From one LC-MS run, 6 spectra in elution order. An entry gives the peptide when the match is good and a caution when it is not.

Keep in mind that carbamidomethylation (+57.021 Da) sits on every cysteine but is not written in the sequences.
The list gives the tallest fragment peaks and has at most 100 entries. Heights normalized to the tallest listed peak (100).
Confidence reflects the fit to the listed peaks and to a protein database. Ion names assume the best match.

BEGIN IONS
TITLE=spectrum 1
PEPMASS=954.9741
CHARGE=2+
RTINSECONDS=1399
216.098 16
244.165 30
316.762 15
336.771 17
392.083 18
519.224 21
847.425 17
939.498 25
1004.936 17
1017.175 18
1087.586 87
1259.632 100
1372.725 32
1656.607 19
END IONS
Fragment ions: 1259.632 [y12], 1087.586 [y10], 1372.725 [y13], 244.165 [y2], 519.224 [b5-H2O], 847.425 [y16^2+], 216.098 [b2]
Candidate peptides:
#1 NTYGTLGDGTTTNNRVPK, 90%

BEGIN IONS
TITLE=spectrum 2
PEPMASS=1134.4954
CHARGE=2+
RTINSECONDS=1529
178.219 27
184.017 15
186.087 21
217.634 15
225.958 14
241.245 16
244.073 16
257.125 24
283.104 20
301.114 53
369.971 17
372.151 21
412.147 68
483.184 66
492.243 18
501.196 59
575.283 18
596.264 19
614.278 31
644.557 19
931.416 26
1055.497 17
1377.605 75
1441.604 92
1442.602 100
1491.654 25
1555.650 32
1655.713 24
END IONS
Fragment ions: 1442.602 [y14 13C], 1441.604 [y14], 1377.605 [y14-CH4SO], 412.147 [b4-H2O], 483.184 [b5-H2O], 501.196 [b5], 301.114 [DGQ internal], 1555.650 [y15], 614.278 [b6], 1491.654 [y15-CH4SO], 257.125 [GQA internal], 372.151 [DGQA internal], 186.087 [GQ internal], 596.264 [b6-H2O], 575.283 [y7-CH4SO], 492.243 [y6]
Candidate peptides:
#1 EDGQAIVNPGYENNQM[+15.9949]SGGSGK, 60%
#2 something unlisted, 40%

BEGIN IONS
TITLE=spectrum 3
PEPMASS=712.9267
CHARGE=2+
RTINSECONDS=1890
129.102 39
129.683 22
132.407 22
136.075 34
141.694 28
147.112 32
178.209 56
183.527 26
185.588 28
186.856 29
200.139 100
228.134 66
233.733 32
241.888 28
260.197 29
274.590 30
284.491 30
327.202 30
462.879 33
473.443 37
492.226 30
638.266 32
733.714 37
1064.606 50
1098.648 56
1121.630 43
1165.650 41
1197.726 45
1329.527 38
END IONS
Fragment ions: 200.139 [a2], 228.134 [b2], 1098.648 [y9], 1064.606 [b9], 1197.726 [y10], 1165.650 [b10], 129.102 [y1-H2O], 147.112 [y1], 327.202 [b3], 260.197 [y2]
Candidate peptides:
#1 NLVLEREPITLK, 90%

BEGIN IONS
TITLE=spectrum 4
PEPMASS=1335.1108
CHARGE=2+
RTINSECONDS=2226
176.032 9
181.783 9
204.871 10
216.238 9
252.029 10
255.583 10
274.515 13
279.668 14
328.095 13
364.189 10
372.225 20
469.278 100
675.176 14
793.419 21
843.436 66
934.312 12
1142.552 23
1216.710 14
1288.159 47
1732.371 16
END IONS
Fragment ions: 469.278 [y4], 843.436 [y7], 1142.552 [y10], 372.225 [y3]
Candidate peptides:
#1 VVSTSWSYSWETNPSDPNYPPQK, 60%
#2 something unlisted, 40%

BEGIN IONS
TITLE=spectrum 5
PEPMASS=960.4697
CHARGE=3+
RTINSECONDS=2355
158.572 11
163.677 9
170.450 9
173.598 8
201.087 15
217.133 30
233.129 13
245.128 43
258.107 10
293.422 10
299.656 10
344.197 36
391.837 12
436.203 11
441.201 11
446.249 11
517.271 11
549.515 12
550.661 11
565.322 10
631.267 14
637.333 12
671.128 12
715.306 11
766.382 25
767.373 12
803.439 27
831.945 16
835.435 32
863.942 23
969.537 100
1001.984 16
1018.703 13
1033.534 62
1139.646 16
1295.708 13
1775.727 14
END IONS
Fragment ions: 969.537 [y9-CH4SO], 1033.534 [y9], 344.197 [PFV internal], 835.435 [y16^2+], 766.382 [y6], 863.942 [y17^2+], 831.945 [y17-CH4SO^2+], 1001.984 [y19^2+], 1139.646 [y11-CH4SO], 631.267 [b6], 767.373 [PFVFFE internal], 517.271 [y9^2+], 565.322 [y5-CH4SO], 258.107 [b3]
Candidate peptides:
#1 EGAEPFVFFEGPPSANGLPGIHHVM[+15.9949]AR, 90%

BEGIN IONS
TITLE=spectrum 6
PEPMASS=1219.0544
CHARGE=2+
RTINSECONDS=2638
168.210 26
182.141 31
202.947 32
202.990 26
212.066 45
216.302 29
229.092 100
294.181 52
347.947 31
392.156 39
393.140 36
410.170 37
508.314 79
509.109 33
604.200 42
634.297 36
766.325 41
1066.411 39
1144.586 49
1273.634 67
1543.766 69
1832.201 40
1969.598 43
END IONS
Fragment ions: 229.092 [b2], 508.314 [y4], 1543.766 [y14], 1273.634 [y11], 294.181 [y2], 1144.586 [y10], 212.066 [b2-NH3], 604.200 [b5-NH3], 392.156 [b3], 393.140 [YND internal]
Candidate peptides:
#1 NNYNDCIGNVESSDTFVTLFK, 90%

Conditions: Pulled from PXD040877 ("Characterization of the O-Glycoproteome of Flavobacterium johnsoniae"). Species sampled: Flavobacterium johnsoniae UW101. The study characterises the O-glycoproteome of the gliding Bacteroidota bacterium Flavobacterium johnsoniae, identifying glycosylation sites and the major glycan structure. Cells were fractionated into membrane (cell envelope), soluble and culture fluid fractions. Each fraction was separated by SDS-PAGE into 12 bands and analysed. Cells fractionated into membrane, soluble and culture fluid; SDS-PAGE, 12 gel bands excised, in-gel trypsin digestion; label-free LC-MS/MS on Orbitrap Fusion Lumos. The peptides result from digestion with trypsin. Note that the instrument was Orbitrap Fusion Lumos.